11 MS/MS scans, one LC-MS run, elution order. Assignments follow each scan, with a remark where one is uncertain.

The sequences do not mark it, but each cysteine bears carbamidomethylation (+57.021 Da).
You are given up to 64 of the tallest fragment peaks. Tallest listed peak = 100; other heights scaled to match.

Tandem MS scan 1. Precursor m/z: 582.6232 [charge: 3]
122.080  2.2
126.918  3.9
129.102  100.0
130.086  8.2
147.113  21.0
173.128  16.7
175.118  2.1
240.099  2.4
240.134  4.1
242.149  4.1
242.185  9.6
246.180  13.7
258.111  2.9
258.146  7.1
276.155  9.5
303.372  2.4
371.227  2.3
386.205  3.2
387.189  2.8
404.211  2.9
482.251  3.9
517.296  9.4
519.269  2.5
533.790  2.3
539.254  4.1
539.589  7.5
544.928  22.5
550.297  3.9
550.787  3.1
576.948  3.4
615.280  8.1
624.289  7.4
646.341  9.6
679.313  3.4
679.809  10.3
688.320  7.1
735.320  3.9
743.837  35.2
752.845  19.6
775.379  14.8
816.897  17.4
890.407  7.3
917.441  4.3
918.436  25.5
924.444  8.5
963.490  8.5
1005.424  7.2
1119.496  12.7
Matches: no peptide assigned

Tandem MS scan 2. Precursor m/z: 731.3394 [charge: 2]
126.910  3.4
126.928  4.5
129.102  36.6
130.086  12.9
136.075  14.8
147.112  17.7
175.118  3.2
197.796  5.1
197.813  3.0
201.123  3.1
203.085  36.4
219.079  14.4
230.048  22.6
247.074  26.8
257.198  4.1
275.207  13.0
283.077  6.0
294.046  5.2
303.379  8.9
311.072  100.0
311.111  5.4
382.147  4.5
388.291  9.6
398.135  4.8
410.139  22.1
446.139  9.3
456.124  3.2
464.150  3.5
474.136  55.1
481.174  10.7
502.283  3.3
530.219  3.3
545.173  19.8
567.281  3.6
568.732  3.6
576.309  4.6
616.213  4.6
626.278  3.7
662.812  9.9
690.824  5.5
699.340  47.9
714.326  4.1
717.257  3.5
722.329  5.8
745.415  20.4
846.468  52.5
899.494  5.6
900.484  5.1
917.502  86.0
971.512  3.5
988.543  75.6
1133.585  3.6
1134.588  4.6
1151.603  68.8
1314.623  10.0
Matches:
- M(+15.99)M(+31.99)YAATNNELKK (prob. 90%)
Mods: oxidation on M1 and dioxidation on M2 | Chemical formula: C60H100N16O22S2 | Share of listed intensity explained: 83% | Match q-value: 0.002
Peak annotations:
| m/z | ion |
|---|---|
| 129.102 | y(1)-H2O |
| 130.086 | y(1)-NH3 |
| 136.075 | imm(Y) |
| 147.112 | y(1) |
| 247.074 | b(2)-CH4SO |
| 257.198 | y(2)-H2O |
| 275.207 | y(2) |
| 283.077 | a(2) |
| 311.072 | b(2) |
| 388.291 | y(3) |
| 398.135 | int(M(+31.99)YA) |
| 410.139 | b(3)-CH4SO |
| 446.139 | a(3) |
| 456.124 | b(3)-H2O |
| 474.136 | b(3) |
| 481.174 | b(4)-CH4SO |
| 545.173 | b(4) |
| 576.309 | y(10)++ |
| 616.213 | b(5) |
| 699.340 | parent-CH4SO++ |
| 717.257 | b(6) |
| 722.329 | parent-H2O++ |
| 745.415 | y(6) |
| 846.468 | y(7) |
| 899.494 | y(8)-H2O |
| 900.484 | y(8)-NH3 |
| 917.502 | y(8) |
| 971.512 | y(9)-NH3 |
| 988.543 | y(9) |
| 1133.585 | y(10)-H2O |
| 1134.588 | y(10)-NH3 |
| 1151.603 | y(10) |
| 1314.623 | y(11) |

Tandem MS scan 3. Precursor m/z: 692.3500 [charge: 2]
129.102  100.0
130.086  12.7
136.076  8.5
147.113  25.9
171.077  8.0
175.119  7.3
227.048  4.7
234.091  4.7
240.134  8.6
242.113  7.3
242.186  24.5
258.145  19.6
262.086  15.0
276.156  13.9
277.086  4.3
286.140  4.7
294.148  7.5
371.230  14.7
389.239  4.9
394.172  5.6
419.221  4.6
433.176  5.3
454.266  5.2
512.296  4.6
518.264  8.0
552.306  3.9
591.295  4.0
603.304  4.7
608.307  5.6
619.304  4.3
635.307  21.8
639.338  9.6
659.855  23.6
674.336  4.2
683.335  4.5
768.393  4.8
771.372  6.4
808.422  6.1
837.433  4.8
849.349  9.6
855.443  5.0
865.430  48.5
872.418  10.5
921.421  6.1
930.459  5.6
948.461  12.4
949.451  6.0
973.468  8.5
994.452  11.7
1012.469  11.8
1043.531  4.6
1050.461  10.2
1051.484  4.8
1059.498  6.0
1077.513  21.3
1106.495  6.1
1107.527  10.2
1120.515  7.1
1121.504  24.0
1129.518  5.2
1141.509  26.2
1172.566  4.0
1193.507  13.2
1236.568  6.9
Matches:
- LKEM(+15.99)PESYIEK picked at isotope +1 (prob. 99%)
Mods: oxidation on M4 | Chemical formula: C61H99N13O21S | Share of listed intensity explained: 56% | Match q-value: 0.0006
Peak annotations:
| m/z | ion |
|---|---|
| 129.102 | y(1)-H2O |
| 130.086 | y(1)-NH3 |
| 136.076 | imm(Y) |
| 147.113 | y(1) |
| 242.186 | b(2) |
| 258.145 | y(2)-H2O |
| 276.156 | y(2) |
| 371.230 | b(3) |
| 389.239 | y(3) |
| 454.266 | b(4)-CH4SO |
| 518.264 | b(4) |
| 552.306 | y(4) |
| 603.304 | y(10)-CH4SO++ |
| 635.307 | y(10)++ |
| 639.338 | y(5) |
| 683.335 | parent-NH3++ |
| 865.430 | y(7) |
| 930.459 | b(8)-CH4SO |
| 994.452 | b(8) |
| 1012.469 | y(8) |
| 1077.513 | y(9)-CH4SO |
| 1141.509 | y(9) |

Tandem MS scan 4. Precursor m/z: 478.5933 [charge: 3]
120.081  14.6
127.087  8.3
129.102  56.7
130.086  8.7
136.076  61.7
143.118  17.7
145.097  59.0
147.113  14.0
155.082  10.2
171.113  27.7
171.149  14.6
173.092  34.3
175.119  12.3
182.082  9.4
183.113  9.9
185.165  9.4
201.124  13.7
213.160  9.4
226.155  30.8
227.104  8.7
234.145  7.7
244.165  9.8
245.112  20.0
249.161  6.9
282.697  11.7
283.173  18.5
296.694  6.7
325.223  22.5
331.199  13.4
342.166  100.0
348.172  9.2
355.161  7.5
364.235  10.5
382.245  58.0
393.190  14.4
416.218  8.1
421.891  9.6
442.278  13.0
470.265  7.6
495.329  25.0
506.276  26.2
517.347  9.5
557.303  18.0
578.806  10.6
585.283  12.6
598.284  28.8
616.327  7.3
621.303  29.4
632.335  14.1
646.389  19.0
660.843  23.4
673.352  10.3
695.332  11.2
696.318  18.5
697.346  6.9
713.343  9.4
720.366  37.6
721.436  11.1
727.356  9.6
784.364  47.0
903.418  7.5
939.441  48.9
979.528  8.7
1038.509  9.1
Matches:
- IGPKVPEQDKPPE (prob. 99%)
Mods: none | Chemical formula: C64H104N16O21 | Share of listed intensity explained: 40% | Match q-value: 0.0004 | Peptide ends: one end was not made by the enzyme
Peak annotations:
| m/z | ion |
|---|---|
| 143.118 | a(2) |
| 171.113 | b(2) |
| 227.104 | y(2)-H2O |
| 245.112 | y(2) |
| 296.694 | b(6)++ |
| 325.223 | int(PKV) |
| 342.166 | y(3) |
| 348.172 | y(6)-H2O++ |
| 355.161 | int(PEQ) |
| 382.245 | int(GPKV) |
| 421.891 | y(11)+++ |
| 470.265 | y(4) |
| 495.329 | b(5) |
| 585.283 | y(5) |
| 598.284 | int(PEQDK) |
| 632.335 | y(11)++ |
| 660.843 | y(12)++ |
| 695.332 | y(6)-H2O |
| 696.318 | y(6)-NH3 |
| 713.343 | y(6) |
| 939.441 | y(8) |
| 1038.509 | y(9) |

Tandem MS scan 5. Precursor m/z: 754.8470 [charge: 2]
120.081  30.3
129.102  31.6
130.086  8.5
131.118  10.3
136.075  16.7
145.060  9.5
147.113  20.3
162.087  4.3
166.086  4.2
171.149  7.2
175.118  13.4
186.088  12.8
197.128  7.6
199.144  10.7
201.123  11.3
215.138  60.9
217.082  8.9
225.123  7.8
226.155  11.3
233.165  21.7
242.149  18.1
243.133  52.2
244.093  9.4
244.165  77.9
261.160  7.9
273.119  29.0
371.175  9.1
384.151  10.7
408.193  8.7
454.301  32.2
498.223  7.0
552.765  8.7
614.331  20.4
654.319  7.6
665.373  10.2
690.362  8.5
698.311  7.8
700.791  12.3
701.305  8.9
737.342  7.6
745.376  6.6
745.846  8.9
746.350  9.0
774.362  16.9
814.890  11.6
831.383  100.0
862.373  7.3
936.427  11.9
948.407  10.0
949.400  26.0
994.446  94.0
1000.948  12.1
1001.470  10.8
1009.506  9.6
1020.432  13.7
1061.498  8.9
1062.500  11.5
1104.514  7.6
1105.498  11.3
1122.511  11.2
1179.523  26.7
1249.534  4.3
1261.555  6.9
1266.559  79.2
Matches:
- LQ(+0.98)SGQYGCCPLPK (prob. 95%)
Mods: deamidation on Q2 | Chemical formula: C64H101N17O21S2 | Share of listed intensity explained: 65% | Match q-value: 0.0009
Peak annotations:
| m/z | ion |
|---|---|
| 129.102 | y(1)-H2O |
| 130.086 | y(1)-NH3 |
| 136.075 | imm(Y) |
| 145.060 | int(SG) |
| 147.113 | y(1) |
| 186.088 | int(GQ) |
| 215.138 | a(2) |
| 217.082 | int(Q(+0.98)S) |
| 225.123 | b(2)-H2O |
| 226.155 | y(2)-H2O |
| 243.133 | b(2) |
| 244.165 | y(2) |
| 273.119 | int(SGQ) |
| 371.175 | int(CPL) |
| 454.301 | y(4) |
| 498.223 | b(5)-NH3 |
| 614.331 | y(5) |
| 745.846 | parent-H2O++ |
| 746.350 | parent-H2O++ iso1 |
| 774.362 | y(6) |
| 831.383 | y(7) |
| 994.446 | y(8) |
| 1122.511 | y(9) |
| 1179.523 | y(10) |
| 1249.534 | y(11)-NH3 |
| 1266.559 | y(11) |

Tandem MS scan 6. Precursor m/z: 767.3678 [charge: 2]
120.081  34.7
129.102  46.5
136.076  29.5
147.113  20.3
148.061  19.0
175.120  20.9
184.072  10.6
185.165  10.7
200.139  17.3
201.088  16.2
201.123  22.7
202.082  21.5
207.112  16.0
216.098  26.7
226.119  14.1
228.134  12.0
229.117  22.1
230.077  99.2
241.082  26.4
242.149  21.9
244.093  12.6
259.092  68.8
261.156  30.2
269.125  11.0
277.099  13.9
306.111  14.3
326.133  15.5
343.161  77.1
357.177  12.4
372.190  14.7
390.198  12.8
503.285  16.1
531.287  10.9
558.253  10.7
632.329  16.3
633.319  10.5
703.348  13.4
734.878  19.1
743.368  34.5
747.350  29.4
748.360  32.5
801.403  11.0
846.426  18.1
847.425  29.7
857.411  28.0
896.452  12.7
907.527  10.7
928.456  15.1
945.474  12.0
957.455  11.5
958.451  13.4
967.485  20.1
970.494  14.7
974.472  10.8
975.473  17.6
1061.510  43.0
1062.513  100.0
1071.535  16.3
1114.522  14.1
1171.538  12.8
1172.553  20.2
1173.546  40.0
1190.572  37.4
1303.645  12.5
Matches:
- NDLQSQVDELENK picked at isotope +2 (prob. 98%)
Mods: none | Chemical formula: C62H102N18O27 | Share of listed intensity explained: 48% | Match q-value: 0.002
Peak annotations:
| m/z | ion |
|---|---|
| 129.102 | y(1)-H2O |
| 147.113 | y(1) |
| 202.082 | a(2) |
| 230.077 | b(2) |
| 261.156 | y(2) |
| 326.133 | b(3)-NH3 |
| 343.161 | b(3) |
| 357.177 | int(DLQ) |
| 372.190 | y(3)-H2O |
| 390.198 | y(3) |
| 503.285 | y(4) |
| 558.253 | b(5) |
| 632.329 | y(5) |
| 747.350 | y(6) |
| 748.360 | y(6) iso1 |
| 846.426 | y(7) |
| 847.425 | y(7) iso1 |
| 957.455 | y(8)-NH3 |
| 958.451 | y(8)-NH3 iso1 |
| 974.472 | y(8) |
| 975.473 | y(8) iso1 |
| 1061.510 | y(9) |
| 1062.513 | y(9) iso1 |
| 1172.553 | y(10)-NH3 |

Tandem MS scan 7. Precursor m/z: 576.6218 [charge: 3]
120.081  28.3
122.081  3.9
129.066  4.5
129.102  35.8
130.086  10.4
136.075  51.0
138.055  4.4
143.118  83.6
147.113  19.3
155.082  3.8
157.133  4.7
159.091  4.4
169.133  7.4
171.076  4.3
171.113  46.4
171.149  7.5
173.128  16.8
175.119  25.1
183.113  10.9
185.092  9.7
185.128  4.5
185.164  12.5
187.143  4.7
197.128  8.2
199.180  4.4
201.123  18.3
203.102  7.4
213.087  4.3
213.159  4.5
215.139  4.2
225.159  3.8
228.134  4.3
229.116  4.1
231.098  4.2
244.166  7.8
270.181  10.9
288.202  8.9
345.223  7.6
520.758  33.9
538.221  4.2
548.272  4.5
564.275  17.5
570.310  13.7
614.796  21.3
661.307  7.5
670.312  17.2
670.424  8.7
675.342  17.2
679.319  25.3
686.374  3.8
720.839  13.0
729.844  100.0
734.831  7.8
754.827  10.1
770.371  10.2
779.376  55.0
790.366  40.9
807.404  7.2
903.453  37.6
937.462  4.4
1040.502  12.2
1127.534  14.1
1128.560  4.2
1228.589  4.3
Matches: unknown

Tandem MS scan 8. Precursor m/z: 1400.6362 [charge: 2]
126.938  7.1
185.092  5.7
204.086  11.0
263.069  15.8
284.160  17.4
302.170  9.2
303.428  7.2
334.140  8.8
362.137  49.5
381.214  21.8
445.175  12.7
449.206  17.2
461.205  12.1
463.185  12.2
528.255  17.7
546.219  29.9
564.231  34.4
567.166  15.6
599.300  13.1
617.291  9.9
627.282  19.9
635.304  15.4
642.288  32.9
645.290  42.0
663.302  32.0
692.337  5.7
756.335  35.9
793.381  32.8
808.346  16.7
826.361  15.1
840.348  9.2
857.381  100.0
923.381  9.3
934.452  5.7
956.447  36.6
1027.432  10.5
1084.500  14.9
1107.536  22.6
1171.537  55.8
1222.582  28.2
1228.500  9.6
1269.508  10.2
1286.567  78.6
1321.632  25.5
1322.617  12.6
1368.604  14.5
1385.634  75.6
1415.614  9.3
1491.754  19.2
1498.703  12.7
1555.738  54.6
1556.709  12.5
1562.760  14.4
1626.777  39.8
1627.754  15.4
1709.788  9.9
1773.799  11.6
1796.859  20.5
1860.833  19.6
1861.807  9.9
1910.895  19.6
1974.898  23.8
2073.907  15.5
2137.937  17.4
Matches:
- TTVMDVYNSM(+31.99)AGIVDSQVTNNM(+15.99)FSK (prob. 50%)
- TTVM(+31.99)DVYNSMAGIVDSQVTNNM(+15.99)FSK (prob. 35%)
- something else (prob. 15%)
Peak annotations (first sequence):
| m/z | ion |
|---|---|
| 185.092 | b(2)-H2O |
| 284.160 | b(3)-H2O |
| 302.170 | b(3) |
| 381.214 | y(3) |
| 642.288 | y(5) |
| 692.337 | y(6)-CH4SO |
| 756.335 | y(6) |
| 793.381 | y(7)-CH4SO |
| 840.348 | y(7)-NH3 |
| 857.381 | y(7) |
| 956.447 | y(8) |
| 1084.500 | y(9) |
| 1107.536 | y(10)-CH4SO |
| 1171.537 | y(10) |
| 1286.567 | y(11) |
| 1321.632 | y(12)-CH4SO |
| 1368.604 | y(12)-NH3 |
| 1385.634 | y(12) |
| 1415.614 | b(13) |
| 1498.703 | y(13) |
| 1555.738 | y(14) |
| 1626.777 | y(15) |

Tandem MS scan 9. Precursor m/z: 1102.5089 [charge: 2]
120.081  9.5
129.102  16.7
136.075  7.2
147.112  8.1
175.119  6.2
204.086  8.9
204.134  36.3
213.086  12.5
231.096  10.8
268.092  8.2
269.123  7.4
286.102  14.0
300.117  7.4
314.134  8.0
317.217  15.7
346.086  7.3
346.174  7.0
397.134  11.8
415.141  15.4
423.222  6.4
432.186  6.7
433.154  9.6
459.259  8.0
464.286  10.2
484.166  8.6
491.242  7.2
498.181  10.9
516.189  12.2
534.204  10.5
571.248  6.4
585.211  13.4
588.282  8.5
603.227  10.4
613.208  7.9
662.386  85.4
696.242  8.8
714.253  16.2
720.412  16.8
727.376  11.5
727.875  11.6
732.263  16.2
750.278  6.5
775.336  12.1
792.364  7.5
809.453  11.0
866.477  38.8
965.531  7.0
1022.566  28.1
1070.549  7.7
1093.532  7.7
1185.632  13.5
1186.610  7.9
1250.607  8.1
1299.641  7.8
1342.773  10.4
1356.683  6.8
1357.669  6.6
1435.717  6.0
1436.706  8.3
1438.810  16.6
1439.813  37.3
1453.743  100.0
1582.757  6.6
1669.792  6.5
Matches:
- DSTETSEPGNYGVGFPTFIGK picked at isotope +1 (prob. 99%)
Mods: none | Chemical formula: C98H143N23O35 | Share of listed intensity explained: 64% | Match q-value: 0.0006
Peak annotations:
| m/z | ion |
|---|---|
| 120.081 | imm(F) |
| 129.102 | y(1)-H2O |
| 136.075 | imm(Y) |
| 147.112 | y(1) |
| 204.134 | y(2) |
| 213.086 | int(TE-H2O) |
| 231.096 | int(TE) |
| 269.123 | int(PGN) |
| 286.102 | b(3)-H2O |
| 314.134 | int(SEP) |
| 317.217 | y(3) |
| 346.174 | int(FPT) |
| 415.141 | b(4)-H2O |
| 432.186 | int(PGNY) |
| 433.154 | b(4) |
| 459.259 | int(PTFI) |
| 464.286 | y(4) |
| 516.189 | b(5)-H2O |
| 534.204 | b(5) |
| 603.227 | b(6)-H2O |
| 662.386 | y(6) |
| 727.376 | y(14)++ |
| 727.875 | y(14)++ iso1 |
| 732.263 | b(7)-H2O |
| 750.278 | b(7) |
| 809.453 | y(7) |
| 866.477 | y(8) |
| 1022.566 | y(10) |
| 1185.632 | y(11) |
| 1356.683 | y(13) |
| 1436.706 | y(14)-NH3 |
| 1453.743 | y(14) |

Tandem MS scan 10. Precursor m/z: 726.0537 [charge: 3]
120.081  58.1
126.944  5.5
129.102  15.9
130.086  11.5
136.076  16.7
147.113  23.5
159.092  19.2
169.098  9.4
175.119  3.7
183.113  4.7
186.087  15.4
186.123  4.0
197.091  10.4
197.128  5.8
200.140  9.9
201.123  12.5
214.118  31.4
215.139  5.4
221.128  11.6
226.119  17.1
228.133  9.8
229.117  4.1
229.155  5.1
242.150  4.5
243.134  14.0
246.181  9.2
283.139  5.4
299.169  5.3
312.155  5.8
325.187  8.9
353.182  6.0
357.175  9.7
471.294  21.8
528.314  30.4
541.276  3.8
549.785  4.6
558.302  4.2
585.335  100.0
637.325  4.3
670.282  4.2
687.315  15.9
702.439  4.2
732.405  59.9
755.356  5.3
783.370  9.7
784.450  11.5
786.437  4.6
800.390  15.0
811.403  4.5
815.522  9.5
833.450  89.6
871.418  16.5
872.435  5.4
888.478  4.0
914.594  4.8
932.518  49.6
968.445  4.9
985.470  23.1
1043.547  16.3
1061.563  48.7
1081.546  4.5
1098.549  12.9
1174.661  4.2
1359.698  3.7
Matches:
- VNWDTALGNIEKTFGGPQVK picked at isotope +2 (prob. 85%)
- something else (prob. 15%)
Mods: none | Chemical formula: C98H152N26O30 | Share of listed intensity explained: 63% | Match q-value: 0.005
Peak annotations:
| m/z | ion |
|---|---|
| 120.081 | imm(F) |
| 129.102 | y(1)-H2O |
| 130.086 | y(1)-NH3 |
| 147.113 | y(1) |
| 159.092 | imm(W) |
| 186.123 | a(2) |
| 197.091 | b(2)-NH3 |
| 200.140 | int(NI-CO) |
| 214.118 | b(2) |
| 215.139 | int(IE-CO) |
| 226.119 | int(PQ) |
| 228.133 | int(NI) |
| 229.155 | y(2)-NH3 |
| 242.150 | int(ALG) |
| 243.134 | int(IE) |
| 246.181 | y(2) |
| 283.139 | int(GPQ) |
| 325.187 | int(PQV) |
| 357.175 | int(NIE) |
| 471.294 | y(4) |
| 528.314 | y(5) |
| 585.335 | y(6) |
| 670.282 | b(6)-NH3 |
| 687.315 | b(6) |
| 732.405 | y(7) |
| 783.370 | b(7)-NH3 |
| 800.390 | b(7) |
| 833.450 | y(8) |

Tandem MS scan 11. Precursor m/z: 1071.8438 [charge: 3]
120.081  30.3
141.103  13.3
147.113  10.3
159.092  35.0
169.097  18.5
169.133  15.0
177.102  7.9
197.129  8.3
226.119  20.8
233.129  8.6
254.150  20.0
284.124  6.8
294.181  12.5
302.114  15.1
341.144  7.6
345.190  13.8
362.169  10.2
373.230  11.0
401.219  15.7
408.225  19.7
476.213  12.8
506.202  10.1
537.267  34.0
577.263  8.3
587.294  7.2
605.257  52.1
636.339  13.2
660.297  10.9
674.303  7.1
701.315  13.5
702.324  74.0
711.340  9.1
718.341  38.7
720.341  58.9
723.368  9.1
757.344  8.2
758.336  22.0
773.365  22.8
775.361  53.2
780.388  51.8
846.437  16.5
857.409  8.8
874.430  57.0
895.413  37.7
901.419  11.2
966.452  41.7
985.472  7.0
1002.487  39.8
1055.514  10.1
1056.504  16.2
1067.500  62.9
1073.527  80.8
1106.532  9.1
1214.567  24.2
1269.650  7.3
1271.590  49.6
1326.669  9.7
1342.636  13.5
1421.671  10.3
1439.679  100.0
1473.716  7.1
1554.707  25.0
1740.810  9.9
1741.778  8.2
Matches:
- AFE(+14.02)NELGVQAPVGFWDPAGFTADGSVENFK (prob. 75%)
- something else (prob. 25%)
Peak annotations:
| m/z | ion |
|---|---|
| 120.081 | imm(F) |
| 141.103 | int(AP-CO) |
| 147.113 | y(1) |
| 159.092 | imm(W) |
| 169.097 | int(AP) |
| 169.133 | int(PV-CO) |
| 197.129 | int(PV) |
| 226.119 | int(PAG) |
| 254.150 | int(PVG) |
| 284.124 | int(DPA) |
| 294.181 | y(2) |
| 302.114 | int(WD) |
| 341.144 | int(DPAG) |
| 362.169 | b(3) |
| 401.219 | int(PVGF) |
| 408.225 | y(3) |
| 476.213 | b(4) |
| 506.202 | int(GFWD) |
| 537.267 | y(4) |
| 577.263 | a(5) |
| 587.294 | int(PVGFW) |
| 605.257 | b(5) |
| 636.339 | y(5) |
| 701.315 | b(6)-NH3 |
| 702.324 | int(PVGFWD) |
| 711.340 | y(14)-H2O++ |
| 718.341 | b(6) |
| 720.341 | y(14)++ |
| 723.368 | y(6) |
| 758.336 | b(7)-NH3 |
| 775.361 | b(7) |
| 780.388 | y(7) |
| 846.437 | a(8) |
| 857.409 | b(8)-NH3 |
| 874.430 | b(8) |
| 895.413 | y(8) |
| 966.452 | y(9) |
| 1002.487 | b(9) |
| 1055.514 | b(10)-H2O |
| 1056.504 | b(10)-NH3 |
| 1067.500 | y(10) |
| 1073.527 | b(10) |
| 1214.567 | y(11) |
| 1269.650 | b(12) |
| 1271.590 | y(12) |
| 1326.669 | b(13) |
| 1342.636 | y(13) |
| 1421.671 | y(14)-H2O |
| 1439.679 | y(14) |
| 1554.707 | y(15) |

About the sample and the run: The protease used was trypsin. The experiment used HCD for fragmentation.